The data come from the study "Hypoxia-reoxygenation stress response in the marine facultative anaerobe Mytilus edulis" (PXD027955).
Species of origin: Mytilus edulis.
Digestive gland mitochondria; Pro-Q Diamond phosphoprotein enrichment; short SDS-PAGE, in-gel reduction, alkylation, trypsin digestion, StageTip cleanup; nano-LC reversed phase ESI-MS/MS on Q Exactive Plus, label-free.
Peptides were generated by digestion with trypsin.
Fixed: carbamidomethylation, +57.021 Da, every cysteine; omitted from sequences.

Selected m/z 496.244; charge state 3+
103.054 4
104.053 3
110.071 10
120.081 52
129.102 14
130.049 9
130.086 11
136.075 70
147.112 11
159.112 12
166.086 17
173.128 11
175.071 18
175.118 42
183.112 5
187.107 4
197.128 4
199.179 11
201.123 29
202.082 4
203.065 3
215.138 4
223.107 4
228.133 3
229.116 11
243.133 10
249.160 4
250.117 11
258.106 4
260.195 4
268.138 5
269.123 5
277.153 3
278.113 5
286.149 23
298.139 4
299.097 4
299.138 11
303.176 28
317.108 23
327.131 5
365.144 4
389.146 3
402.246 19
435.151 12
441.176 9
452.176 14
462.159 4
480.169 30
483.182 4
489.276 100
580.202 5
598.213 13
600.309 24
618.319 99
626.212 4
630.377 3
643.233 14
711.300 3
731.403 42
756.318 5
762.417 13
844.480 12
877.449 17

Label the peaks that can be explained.
175.118 -> y1 +R | 303.176 -> y2 +Q | 402.246 -> y3 +V | 489.276 -> y4 +S | 618.319 -> y5 +E | 731.403 -> y6 +L | 844.480 -> y7 +L | 203.065 -> b2 +DS | 317.108 -> b3 +N | 480.169 -> b4 +Y | 643.233 -> b5 +Y | 756.318 -> b6 +L | 286.149 -> y2-NH3 | 600.309 -> y5-H2O | 299.097 -> b3-H2O | 462.159 -> b4-H2O | 626.212 -> b5-NH3 | 175.071 -> a2 | 452.176 -> a4 | 159.112 -> internal SV-CO | 187.107 -> internal SV | 202.082 -> internal SN | 215.138 -> internal LE-CO | 228.133 -> internal VQ | 243.133 -> internal LE | 249.160 -> internal YL-CO | 250.117 -> internal NY-CO | 277.153 -> internal YL | 278.113 -> internal NY | 299.138 -> internal YY-CO | 327.131 -> internal YY | 365.144 -> internal SNY | 441.176 -> internal NYY | 136.075 -> imm Y

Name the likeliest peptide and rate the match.
DSNYYLLESVQR
Match confidence: 0.99

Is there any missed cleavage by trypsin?
Zero.